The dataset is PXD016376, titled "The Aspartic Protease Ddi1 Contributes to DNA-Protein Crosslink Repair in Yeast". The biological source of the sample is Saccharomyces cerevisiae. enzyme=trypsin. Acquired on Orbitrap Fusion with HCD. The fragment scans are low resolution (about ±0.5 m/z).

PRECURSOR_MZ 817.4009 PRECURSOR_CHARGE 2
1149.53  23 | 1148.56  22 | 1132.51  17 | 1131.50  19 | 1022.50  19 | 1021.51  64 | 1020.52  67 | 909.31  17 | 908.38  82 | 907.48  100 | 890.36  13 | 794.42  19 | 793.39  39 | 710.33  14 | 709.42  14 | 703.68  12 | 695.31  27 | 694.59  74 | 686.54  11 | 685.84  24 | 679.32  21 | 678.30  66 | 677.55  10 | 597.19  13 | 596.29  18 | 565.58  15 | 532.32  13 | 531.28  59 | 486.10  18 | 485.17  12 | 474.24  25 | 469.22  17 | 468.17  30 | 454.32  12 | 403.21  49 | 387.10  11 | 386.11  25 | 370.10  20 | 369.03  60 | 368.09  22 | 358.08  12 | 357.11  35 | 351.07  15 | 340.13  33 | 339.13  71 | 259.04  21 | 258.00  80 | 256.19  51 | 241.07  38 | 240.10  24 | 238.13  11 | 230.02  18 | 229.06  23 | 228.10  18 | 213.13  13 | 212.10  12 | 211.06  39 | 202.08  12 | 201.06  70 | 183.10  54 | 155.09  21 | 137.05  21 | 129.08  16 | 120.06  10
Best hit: EVQEQINDFGAFTK[+8.0142], near certain, 99%
Modifications: a heavy SILAC label on K14
Molecular formula: C66[13C]6H108N16[15N]2O25
Monoisotopic mass: 1632.7875 Da
Precursor mass error: -0.2 ppm
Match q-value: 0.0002
Peak identities:
1149.53  23 <?> | 1148.56  22 <y10> | 1132.51  17 <y10-NH3 isotope> | 1131.50  19 <y10-NH3> | 1022.50  19 <?> | 1021.51  64 <?> | 1020.52  67 <y9> | 909.31  17 <?> | 908.38  82 <?> | 907.48  100 <y8> | 890.36  13 <y8-NH3> | 794.42  19 <y7 isotope> | 793.39  39 <y7> | 710.33  14 <b6-NH3> | 709.42  14 <b6-H2O> | 703.68  12 <?> | 695.31  27 <?> | 694.59  74 <?> | 686.54  11 <?> | 685.84  24 <?> | 679.32  21 <y6 isotope> | 678.30  66 <y6> | 677.55  10 <?> | 597.19  13 <?> | 596.29  18 <b5-H2O> | 565.58  15 <?> | 532.32  13 <y5 isotope> | 531.28  59 <y5> | 486.10  18 <b4> | 485.17  12 <?> | 474.24  25 <y4> | 469.22  17 <?> | 468.17  30 <b4-H2O> | 454.32  12 <y8 2+> | 403.21  49 <y3> | 387.10  11 <?> | 386.11  25 <?> | 370.10  20 <?> | 369.03  60 <?> | 368.09  22 <?> | 358.08  12 <b3 isotope> | 357.11  35 <b3> | 351.07  15 <?> | 340.13  33 <?> | 339.13  71 <b3-H2O> | 259.04  21 <?> | 258.00  80 <?> | 256.19  51 <y2> | 241.07  38 <?> | 240.10  24 <?> | 238.13  11 <y2-H2O> | 230.02  18 <?> | 229.06  23 <b2> | 228.10  18 <?> | 213.13  13 <?> | 212.10  12 <?> | 211.06  39 <b2-H2O> | 202.08  12 <?> | 201.06  70 <a2> | 183.10  54 <?> | 155.09  21 <y1> | 137.05  21 <y1-H2O> | 129.08  16 <?> | 120.06  10 <imm(F)>